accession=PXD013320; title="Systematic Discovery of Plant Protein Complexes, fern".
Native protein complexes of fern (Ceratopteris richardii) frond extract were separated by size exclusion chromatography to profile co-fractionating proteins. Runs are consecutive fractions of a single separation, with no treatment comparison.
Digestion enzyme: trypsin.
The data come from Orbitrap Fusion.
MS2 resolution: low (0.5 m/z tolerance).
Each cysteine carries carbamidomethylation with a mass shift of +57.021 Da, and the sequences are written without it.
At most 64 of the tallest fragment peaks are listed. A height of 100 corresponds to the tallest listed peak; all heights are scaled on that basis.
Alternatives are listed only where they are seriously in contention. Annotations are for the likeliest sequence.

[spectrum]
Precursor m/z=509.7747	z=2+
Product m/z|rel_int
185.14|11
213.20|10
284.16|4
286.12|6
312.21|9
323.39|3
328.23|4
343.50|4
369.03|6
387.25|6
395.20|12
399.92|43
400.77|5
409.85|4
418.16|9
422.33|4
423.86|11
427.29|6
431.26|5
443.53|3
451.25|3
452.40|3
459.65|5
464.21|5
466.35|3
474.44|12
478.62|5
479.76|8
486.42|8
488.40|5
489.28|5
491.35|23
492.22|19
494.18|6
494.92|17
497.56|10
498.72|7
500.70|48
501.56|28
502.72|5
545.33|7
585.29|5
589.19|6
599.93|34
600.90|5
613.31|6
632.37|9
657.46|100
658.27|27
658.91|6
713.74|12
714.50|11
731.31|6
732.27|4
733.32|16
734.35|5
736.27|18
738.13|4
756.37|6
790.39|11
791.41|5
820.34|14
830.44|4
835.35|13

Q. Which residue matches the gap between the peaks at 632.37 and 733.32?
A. The step is 100.95; threonine (T) has residue mass 101.05 and matches it.

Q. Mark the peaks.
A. b3 (286.12); b4 (387.25); y8^2+ (423.86); y4 (474.44); prec-H2O^2+ (500.70); y6 (632.37); y7 (733.32); y7 iso1 (734.35)

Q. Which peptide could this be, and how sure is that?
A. GDITSADLVK, secure, 99%

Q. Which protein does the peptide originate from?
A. NAD(P)-binding domain-containing protein (KP509_06G075500, A0A8T2UPJ3), residues 69 to 78.

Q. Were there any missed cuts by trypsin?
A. Zero missed sites.